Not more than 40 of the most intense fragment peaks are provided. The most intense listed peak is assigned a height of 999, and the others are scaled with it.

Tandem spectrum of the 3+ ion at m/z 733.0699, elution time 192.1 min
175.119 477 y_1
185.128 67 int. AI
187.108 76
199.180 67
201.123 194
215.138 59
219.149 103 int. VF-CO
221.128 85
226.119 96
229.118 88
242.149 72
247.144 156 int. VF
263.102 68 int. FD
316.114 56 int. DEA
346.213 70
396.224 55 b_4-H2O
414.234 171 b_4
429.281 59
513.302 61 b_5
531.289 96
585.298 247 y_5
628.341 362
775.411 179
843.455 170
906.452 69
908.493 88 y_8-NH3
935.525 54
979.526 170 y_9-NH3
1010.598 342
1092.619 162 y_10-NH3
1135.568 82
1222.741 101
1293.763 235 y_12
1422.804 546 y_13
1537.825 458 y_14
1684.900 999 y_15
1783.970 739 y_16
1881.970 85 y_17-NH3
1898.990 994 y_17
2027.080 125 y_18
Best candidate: GLKDVFDEAILAALRPPTDR
Certainty: high
Monoisotopic mass: 2196.1903 Da
Mass error: -1.1 ppm
Neutral mass: 2196.188 Da
Residues whose order the peaks leave open: G1-L2, A9-R15, P16-D19

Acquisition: Species sampled: Schistosoma mansoni. Experimental condition: material: male posterior third (back end); time: adult, 45 days after mouse infection; sex: male. The proteins were cleaved with trypsin.